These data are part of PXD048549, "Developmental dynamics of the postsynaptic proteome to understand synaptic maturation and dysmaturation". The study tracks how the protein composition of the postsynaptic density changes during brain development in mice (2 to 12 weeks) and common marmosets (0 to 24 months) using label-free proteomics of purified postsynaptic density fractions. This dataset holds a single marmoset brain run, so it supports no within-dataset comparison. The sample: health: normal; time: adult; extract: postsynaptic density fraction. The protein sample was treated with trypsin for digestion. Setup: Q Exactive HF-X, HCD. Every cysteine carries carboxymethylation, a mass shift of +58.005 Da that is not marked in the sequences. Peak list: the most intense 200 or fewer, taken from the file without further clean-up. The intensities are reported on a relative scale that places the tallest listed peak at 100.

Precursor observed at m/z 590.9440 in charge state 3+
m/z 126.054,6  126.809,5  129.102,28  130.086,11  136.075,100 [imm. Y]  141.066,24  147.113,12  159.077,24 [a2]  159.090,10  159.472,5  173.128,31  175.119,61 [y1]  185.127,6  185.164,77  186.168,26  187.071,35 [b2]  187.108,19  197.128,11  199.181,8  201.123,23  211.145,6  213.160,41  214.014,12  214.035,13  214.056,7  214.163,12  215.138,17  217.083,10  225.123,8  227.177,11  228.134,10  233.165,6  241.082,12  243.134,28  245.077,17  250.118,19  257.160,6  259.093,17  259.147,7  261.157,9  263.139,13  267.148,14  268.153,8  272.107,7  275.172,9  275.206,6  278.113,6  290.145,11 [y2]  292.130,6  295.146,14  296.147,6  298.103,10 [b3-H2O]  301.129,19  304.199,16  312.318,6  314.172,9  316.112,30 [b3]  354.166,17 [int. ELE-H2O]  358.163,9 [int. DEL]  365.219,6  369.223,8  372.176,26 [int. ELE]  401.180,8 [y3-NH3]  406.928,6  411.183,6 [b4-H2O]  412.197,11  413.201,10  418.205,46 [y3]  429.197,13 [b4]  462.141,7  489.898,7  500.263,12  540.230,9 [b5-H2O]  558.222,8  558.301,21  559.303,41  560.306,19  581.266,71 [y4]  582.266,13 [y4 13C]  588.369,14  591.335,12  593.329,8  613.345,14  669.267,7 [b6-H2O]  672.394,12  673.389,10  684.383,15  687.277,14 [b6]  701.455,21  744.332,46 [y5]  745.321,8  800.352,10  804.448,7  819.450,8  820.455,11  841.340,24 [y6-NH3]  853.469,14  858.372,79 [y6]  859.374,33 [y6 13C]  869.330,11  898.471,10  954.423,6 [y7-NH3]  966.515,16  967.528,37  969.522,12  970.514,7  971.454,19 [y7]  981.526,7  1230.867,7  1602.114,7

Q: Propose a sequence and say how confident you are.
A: ADELEELINYYQDR (very strong)

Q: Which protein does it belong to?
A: Clathrin heavy chain 1 (Cltc, Q68FD5, Mus musculus), residues 1280 to 1293; it is shared, with other genes numbering 2.

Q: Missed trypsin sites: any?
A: None present.